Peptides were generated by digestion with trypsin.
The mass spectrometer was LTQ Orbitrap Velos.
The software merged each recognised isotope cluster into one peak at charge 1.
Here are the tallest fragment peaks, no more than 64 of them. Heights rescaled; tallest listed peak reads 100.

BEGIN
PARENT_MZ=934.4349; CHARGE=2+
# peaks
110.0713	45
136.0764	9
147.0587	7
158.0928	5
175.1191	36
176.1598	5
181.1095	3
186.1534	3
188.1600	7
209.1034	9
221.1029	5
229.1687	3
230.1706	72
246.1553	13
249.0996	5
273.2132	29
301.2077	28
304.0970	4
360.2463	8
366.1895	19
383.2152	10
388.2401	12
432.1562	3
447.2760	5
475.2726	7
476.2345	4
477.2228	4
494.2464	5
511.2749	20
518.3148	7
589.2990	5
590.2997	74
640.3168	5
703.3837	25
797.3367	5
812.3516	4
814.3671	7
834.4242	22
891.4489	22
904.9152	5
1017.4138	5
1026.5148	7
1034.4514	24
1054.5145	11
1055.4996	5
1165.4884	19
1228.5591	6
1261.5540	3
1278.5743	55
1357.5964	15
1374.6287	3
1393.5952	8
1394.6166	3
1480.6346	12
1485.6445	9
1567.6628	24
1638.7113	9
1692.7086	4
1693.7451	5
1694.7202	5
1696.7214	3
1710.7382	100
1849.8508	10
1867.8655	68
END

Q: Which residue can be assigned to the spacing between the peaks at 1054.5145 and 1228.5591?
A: The gap equals 174.0446 and corresponds to cysteine (C) with propionamide, which has a residue mass of 174.0463.

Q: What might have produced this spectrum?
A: [+229.1629]-ASSDLMGYC[+71.0371]EQHAR
Match confidence: secure

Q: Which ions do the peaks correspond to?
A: {"110.0713": "imm H", "136.0764": "imm Y", "158.0928": "y(1)-NH3", "175.1191": "y(1)", "181.1095": "internal-HA-CO", "209.1034": "internal-HA", "230.1706": "tag ion", "246.1553": "y(2)", "273.2132": "a(1)", "301.2077": "b(1)", "304.0970": "internal-C[+71.0371]E", "360.2463": "a(2)", "366.1895": "y(3)-NH3", "383.2152": "y(3)", "388.2401": "b(2)", "432.1562": "internal-C[+71.0371]EQ", "447.2760": "a(3)", "475.2726": "b(3)", "494.2464": "y(4)-NH3", "511.2749": "y(4)", "590.2997": "b(4)", "640.3168": "y(5)", "703.3837": "b(5)", "797.3367": "y(6)-NH3", "814.3671": "y(6)", "834.4242": "b(6)", "891.4489": "b(7)", "1017.4138": "y(8)-NH3", "1026.5148": "a(8)", "1034.4514": "y(8)", "1054.5145": "b(8)", "1165.4884": "y(9)", "1228.5591": "b(9)", "1261.5540": "y(10)-NH3", "1278.5743": "y(10)", "1357.5964": "b(10)", "1393.5952": "y(11)", "1480.6346": "y(12)", "1485.6445": "b(11)", "1567.6628": "y(13)", "1693.7451": "b(13)", "1867.8655": "precursor"}

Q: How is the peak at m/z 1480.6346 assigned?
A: m/z 1480.6346 corresponds to y(12), i.e. the last 12 residues (SDLMGYCEQHAR), charge 1+.

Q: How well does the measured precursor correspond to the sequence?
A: Calculated m/z 934.4351 implies an error of -0.2 ppm.

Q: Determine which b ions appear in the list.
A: b1, b2, b3, b4, b5, b6, b7, b8, b9, b10, b11 and b13.